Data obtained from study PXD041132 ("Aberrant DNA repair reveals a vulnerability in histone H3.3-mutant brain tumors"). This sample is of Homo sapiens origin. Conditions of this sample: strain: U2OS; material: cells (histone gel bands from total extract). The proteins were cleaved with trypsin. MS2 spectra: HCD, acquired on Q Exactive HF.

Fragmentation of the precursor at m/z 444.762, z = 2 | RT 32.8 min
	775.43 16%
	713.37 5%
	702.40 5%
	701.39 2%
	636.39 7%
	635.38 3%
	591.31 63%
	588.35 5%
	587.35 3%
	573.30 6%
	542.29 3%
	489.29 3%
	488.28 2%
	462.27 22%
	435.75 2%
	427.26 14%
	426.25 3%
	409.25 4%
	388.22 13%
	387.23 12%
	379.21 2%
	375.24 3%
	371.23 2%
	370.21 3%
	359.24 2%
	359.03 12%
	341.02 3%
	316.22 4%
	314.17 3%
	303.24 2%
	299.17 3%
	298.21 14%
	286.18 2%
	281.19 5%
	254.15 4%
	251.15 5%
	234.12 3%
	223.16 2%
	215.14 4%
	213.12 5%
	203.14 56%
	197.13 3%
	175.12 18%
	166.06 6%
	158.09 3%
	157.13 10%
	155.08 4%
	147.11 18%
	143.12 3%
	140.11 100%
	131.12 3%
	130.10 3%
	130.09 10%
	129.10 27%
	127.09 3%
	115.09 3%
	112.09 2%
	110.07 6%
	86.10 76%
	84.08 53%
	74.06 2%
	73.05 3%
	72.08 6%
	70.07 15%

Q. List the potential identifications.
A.
* LK[Propionyl]ESTVR | 0.90

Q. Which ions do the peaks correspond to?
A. imm. V (72.08), imm. T (74.06), imm. L/I (86.10), imm. R-NH3 (112.09), y1-NH3 (158.09), y1 (175.12), b2-NH3 (281.19), b2 (298.21), y3 (375.24), y6-H2O++ (379.21), y6++ (388.22), b3-H2O (409.25), b3 (427.26), y4 (462.27), y5-H2O (573.30), y5 (591.31), y6 (775.43)

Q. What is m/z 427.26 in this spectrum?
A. Assignment for m/z 427.26: b3, i.e. the first 3 residues (LKE), charge 1+.

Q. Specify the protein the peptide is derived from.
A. Sorting nexin-3 (SNX3, O60493), residues 62 to 68.

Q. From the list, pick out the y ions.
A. y1, y3, y4, y5 and y6.